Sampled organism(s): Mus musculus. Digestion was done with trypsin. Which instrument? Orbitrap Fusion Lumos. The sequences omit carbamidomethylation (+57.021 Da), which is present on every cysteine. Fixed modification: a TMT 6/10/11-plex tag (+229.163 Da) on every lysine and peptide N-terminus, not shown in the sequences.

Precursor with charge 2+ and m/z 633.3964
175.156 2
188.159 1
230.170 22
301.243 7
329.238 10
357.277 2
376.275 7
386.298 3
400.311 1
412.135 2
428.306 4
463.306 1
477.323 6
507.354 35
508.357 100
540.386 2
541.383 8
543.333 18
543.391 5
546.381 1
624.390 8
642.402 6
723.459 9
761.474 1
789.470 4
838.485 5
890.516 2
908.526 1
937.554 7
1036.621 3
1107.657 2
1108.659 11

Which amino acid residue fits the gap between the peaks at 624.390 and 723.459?
They sit 99.069 apart, and that matches valine (V) (residue mass 99.068).

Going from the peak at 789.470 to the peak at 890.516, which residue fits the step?
The distance between the peaks is 101.046, which fits the residue mass of threonine (T), 101.048.

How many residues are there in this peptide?
Residues: 7.

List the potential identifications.
VVDVFTK (confidence 99%)

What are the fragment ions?
y1 = 376.275, y2 = 477.323, y3 = 624.390, y4 = 723.459, y5 = 838.485, y6 = 937.554, b1 = 329.238, b2 = 428.306, b3 = 543.333, b4 = 642.402, b5 = 789.470, b6 = 890.516, a1 = 301.243, a2 = 400.311, a5 = 761.474, intact tag = 230.170

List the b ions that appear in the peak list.
b1, b2, b3, b4, b5 and b6.

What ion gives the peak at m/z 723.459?
The peak at m/z 723.459 is assigned to y4, which represents the last 4 residues (VFTK), charge 1+.

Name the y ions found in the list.
y1, y2, y3, y4, y5 and y6.

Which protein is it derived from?
N-acetyltransferase 8F1 (Nat8f1, Q9JIZ0), residues 17 to 23.